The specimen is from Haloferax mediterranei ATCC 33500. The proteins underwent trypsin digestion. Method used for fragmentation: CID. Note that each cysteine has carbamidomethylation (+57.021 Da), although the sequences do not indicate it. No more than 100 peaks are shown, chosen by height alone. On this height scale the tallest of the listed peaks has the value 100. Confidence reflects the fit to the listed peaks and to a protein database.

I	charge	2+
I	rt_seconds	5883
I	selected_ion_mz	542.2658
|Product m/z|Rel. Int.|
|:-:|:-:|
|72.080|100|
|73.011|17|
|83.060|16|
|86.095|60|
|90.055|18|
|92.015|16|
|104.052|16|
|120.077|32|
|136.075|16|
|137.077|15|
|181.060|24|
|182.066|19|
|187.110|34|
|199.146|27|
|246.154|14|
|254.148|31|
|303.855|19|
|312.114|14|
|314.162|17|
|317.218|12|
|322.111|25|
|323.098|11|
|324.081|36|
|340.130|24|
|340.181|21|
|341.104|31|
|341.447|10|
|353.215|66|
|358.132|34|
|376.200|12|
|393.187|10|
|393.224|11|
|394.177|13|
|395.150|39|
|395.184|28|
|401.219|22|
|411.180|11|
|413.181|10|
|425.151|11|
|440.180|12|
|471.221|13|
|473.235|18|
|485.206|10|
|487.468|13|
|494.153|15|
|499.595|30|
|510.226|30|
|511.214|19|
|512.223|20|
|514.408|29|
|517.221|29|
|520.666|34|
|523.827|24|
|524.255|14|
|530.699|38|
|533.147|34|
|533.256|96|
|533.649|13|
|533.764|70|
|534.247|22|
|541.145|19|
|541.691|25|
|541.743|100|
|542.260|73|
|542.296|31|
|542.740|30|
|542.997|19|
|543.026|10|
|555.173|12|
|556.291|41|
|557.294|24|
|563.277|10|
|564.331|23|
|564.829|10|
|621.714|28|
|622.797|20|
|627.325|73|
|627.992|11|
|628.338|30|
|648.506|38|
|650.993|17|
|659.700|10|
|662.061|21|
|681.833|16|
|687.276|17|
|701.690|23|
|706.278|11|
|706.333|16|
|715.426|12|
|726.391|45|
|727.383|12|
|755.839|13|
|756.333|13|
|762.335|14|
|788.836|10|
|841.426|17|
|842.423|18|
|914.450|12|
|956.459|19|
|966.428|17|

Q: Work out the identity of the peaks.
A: 72.080 imm(V), 136.075 imm(Y), 246.154 y2, 314.162 y5 2+, 340.130 b3-H2O, 341.104 b3-NH3, 358.132 b3, 376.200 y3-NH3, 393.224 y3, 440.180 b4-NH3, 510.226 b5-H2O, 511.214 b5-NH3, 533.256 prec-H2O 2+, 542.260 prec 2+, 556.291 y4, 557.294 y4 13C, 627.325 y5, 726.391 y6, 841.426 y7, 842.423 y7 13C

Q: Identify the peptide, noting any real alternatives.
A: QNDVAYFAR (secure)

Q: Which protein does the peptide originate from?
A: C4-dicarboxylate ABC transporter substrate-binding protein (imp, I3R8S8), residues 114 to 122.

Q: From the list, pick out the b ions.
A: b3.

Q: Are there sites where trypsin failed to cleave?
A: The peptide contains none.

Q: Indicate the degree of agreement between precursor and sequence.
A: The error is +2.3 ppm, given a calculated m/z of 542.2645.